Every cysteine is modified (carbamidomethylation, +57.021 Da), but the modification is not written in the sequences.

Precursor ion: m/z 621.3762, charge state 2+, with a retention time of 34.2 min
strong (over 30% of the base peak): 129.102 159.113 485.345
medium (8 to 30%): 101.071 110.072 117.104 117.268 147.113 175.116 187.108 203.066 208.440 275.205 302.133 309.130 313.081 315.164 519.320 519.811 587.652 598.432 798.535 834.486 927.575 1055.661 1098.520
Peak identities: 147.113 y(1) +K | 275.205 y(2) +K | 485.345 y(4) +PI | 598.432 y(5) +L | 798.535 y(7) +TV | 927.575 y(8) +E | 1055.661 y(9) +Q | 187.108 b(2) +SV | 315.164 b(3) +Q | 129.102 y(1)-H2O | 519.320 y(9)-H2O 2+ | 519.811 y(9)-NH3 2+ | 159.113 a(2) | 101.071 imm. Q
Peptide candidates: {"SVQETVLPIKK": "99%"}
PTMs: none
Elemental formula: C56H100N14O17
Mass error: -1.0 ppm
Backbone bonds with an ion: 7 of 10
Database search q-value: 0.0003
Protein match: Methyl-CpG-binding protein 2 (MECP2, P51608)
Protein's organism: Homo sapiens
Residues the ladder does not order: S1-V2, T5-V6, P8-I9

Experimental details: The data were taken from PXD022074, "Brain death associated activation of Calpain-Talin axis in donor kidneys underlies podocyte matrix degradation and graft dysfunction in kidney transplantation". Organism(s): Homo sapiens. Conditions of this sample: run type: fraction series; material: kidney cortex biopsy, pooled; fraction: gel slice 23. Protein cleavage by trypsin. Instrument used: Q Exactive HF.